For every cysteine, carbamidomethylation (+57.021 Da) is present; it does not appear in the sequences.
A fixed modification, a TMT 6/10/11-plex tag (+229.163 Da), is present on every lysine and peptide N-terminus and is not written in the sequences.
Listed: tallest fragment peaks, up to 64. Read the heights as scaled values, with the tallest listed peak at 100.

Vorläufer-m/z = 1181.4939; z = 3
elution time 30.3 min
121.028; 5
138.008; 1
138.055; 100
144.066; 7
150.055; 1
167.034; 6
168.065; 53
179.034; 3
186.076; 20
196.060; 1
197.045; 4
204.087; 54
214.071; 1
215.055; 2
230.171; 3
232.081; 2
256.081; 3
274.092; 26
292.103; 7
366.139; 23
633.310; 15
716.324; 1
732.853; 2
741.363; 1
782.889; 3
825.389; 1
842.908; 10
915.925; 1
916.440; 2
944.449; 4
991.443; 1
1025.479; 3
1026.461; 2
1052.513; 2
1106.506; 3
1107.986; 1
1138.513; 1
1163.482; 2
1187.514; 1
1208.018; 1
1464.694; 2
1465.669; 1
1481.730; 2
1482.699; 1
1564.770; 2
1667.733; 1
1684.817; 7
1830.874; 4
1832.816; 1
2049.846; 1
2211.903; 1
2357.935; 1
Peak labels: 633.310 y5, 991.443 y9, 1138.513 y10, 138.055 ox HexNAc fragment, 144.066 ox HexNAc fragment, 168.065 ox HexNAc-2H2O, 186.076 ox HexNAc-H2O, 204.087 ox HexNAc, 274.092 ox NeuAc-H2O, 292.103 ox NeuAc, 366.139 ox HexHexNAc, 741.363 Y0++, 842.908 Y1++, 915.925 Y1+Fuc++, 944.449 Y2++, 1025.479 Y3++, 1106.506 Y4++, 1187.514 Y5++, 1481.730 Y0, 1684.817 Y1, 1830.874 Y1+Fuc, 230.171 tag ion
Assignment: N(HexNAc4Hex5Fuc1NeuAc1)FTAADWGQSR via the M+1 peak
Confidence in the match: 90%
PTMs: an N-glycan of composition HexNAc4Hex5Fuc1NeuAc1 on N1
Chemical formula: C141[13C]4H226N23[15N]O77
Calculated mass: 3540.4611 Da
Intensity explained: 85%
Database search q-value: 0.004
Protein's organism: Homo sapiens
Observed mass: 3541.460 Da (M+1 peak)
Residues the ladder does not order: T3-D6, W7-R11

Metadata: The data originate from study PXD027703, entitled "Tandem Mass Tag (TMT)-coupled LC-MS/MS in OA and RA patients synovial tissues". Species sampled: Homo sapiens. The sample: run type: fraction series; material: synovial tissue; mixed groups: rheumatoid arthritis pools and osteoarthritis pools; extract: high pH reversed-phase peptide fraction. Digestion: trypsin. Recorded with HCD fragmentation (instrument: Q Exactive).